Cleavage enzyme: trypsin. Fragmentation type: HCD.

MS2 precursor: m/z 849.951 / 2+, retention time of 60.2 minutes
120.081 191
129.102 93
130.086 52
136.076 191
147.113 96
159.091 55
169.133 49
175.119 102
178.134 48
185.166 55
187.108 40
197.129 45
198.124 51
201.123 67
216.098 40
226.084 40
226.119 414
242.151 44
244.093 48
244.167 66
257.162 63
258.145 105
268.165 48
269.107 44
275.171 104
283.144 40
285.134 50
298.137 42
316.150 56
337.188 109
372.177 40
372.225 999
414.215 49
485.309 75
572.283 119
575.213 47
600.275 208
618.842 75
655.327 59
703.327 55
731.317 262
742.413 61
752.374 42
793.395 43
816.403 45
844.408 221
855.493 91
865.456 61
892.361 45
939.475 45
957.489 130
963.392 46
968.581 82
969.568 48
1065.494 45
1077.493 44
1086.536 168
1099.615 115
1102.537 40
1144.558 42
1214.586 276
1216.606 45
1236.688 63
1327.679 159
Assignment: LSDFHMLLEQIPQK
Confidence: high, 99%
Also possible: n/a
Molecular formula: C77H123N19O22S
Monoisotopic mass: 1697.8811 Da
Intensity explained: 75%
Bonds covered: 13 of 13
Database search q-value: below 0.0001
Observed mass: 1697.887 Da
Order not shown by the fragments: none
What each peak is: immonium F 120.081, y1-18 129.102, y1-17 130.086, y1 147.113, int PQ-28 198.124, b2 201.123, int PQ 226.119, int QI 242.151, y2-18 257.162, y2-17 258.145, int HM 269.107, y2 275.171, int FH 285.134, b3-18 298.137, b3 316.150, y3 372.225, y4 485.309, a5 572.283, b5 600.275, y10^2+ 618.842, b11-18^2+ 655.327, a6 703.327, b6 731.317, y6 742.413, y13^2+ 793.395, a7 816.403, b7 844.408, y7 855.493, b8-18 939.475, b8 957.489, y8 968.581, b9 1086.536, y9 1099.615, b10 1214.586, y10 1236.688, b11 1327.679